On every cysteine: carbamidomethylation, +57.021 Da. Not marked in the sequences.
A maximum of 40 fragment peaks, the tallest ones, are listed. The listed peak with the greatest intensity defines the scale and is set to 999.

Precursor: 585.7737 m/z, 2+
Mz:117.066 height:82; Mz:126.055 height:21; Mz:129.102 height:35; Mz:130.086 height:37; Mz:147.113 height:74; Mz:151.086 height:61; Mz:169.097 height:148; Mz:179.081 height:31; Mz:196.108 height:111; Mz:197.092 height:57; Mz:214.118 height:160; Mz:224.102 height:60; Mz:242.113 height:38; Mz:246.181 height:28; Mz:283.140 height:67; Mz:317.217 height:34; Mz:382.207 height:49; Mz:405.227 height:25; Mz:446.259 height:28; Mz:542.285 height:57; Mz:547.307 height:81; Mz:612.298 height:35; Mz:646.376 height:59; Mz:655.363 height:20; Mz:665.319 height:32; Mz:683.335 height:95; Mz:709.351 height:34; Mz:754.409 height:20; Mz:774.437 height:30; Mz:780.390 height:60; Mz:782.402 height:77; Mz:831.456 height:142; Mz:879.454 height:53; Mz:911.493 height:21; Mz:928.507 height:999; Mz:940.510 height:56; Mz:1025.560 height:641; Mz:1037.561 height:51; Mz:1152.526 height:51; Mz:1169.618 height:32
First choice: EPECIHVMR
Reliability: 90%
Also possible: none
Monoisotopic mass: 1169.5321 Da
Error: +0.6 ppm
Bonds covered: 3 of 8
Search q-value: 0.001
Neutral mass: 1169.533 Da
Peak labels:
405.227	y3
542.285	y4
655.363	y5

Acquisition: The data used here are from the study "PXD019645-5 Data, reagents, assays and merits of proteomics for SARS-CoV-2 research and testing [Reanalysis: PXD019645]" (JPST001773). Digestion of the proteins employed trypsin. The data come from Orbitrap Fusion Lumos.